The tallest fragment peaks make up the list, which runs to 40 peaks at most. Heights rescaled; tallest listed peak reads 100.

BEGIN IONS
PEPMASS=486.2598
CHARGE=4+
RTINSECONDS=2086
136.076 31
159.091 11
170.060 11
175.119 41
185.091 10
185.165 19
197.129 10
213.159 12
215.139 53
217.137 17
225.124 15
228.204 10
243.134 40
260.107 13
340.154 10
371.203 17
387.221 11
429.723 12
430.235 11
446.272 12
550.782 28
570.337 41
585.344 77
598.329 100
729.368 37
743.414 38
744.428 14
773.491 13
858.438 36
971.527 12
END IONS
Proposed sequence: RVDNLMIELDGTPNKAR
Certainty: 0.99
Molecular formula: C81H140N26O27S
Calculated mass: 1941.0102 Da
Precursor error: -0.1 ppm
Matched intensity: 72%
Backbone bonds with an ion: 9 of 16
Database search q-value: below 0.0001
Protein match: Enolase (eno, B8GW68)
Protein positions: 89-105
Precursor neutral mass: 1941.010 Da
Peak labels:
* 598.329 = b5
* 585.344 = y5
* 215.139 = internal-IE-CO
* 175.119 = y1
* 570.337 = a5
* 243.134 = internal-IE
* 743.414 = y7
* 729.368 = b6
* 858.438 = y8
* 550.782 = y10(2+)
* 371.203 = b3
* 225.124 = internal-IE-H2O
* 971.527 = y9
* 429.723 = y8(2+)

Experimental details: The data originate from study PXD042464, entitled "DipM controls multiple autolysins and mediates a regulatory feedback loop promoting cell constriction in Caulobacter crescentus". The biological source of the sample is Caulobacter vibrioides. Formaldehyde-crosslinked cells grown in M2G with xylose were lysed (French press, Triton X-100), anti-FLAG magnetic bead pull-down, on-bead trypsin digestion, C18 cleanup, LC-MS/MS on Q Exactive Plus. Conditions of this sample: strain: NA1000 derivative; material: cells; extract: anti-FLAG co-immunoprecipitation after formaldehyde crosslinking. Digestion enzyme: trypsin. Instrument and fragmentation method: Q Exactive Plus, HCD.